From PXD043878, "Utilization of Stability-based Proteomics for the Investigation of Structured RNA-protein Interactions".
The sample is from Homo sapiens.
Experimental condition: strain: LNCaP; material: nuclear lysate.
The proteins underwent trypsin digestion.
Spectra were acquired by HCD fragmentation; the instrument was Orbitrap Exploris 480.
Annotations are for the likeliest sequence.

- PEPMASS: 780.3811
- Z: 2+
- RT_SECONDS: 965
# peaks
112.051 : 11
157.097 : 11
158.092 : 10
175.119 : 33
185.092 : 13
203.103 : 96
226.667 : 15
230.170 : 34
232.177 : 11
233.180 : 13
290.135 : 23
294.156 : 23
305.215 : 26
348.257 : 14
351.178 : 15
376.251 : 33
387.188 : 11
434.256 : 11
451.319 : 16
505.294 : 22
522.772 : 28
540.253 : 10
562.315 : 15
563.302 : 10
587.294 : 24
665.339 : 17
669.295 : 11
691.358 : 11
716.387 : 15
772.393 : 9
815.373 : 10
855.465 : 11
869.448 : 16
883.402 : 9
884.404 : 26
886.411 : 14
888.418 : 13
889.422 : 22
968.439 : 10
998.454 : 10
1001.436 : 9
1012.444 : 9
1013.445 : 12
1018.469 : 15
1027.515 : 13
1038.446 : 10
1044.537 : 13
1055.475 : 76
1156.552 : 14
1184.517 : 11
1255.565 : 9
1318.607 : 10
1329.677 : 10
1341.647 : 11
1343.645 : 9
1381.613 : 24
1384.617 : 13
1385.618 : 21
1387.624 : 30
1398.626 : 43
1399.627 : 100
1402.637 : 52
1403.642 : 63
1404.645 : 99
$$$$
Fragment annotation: y2-H2O = 185.09, y2 = 203.10, y3 = 290.14, intact tag = 305.22, a1 = 348.26, b1 = 376.25, y4 = 387.19, b2 = 505.29, b8++ = 522.77, b3 = 562.32, b9++ = 587.29, b5 = 716.39, b6-NH3 = 855.47, y10 = 998.45, b8-NH3 = 1027.52, y11-NH3 = 1038.45, b8 = 1044.54, y11 = 1055.48, b9-NH3 = 1156.55, y12 = 1184.52
Sequence: [TMTpro]-AEGPGRGDEPSPS
Probability: 99%
Mods: a TMTpro tag on the N-terminus
Error: -4.6 ppm
Matched intensity: 34%
Bonds covered: 8 of 12
Organism: Homo sapiens
Residues whose order the peaks leave open: P4-G5, R6-D8, P12-S13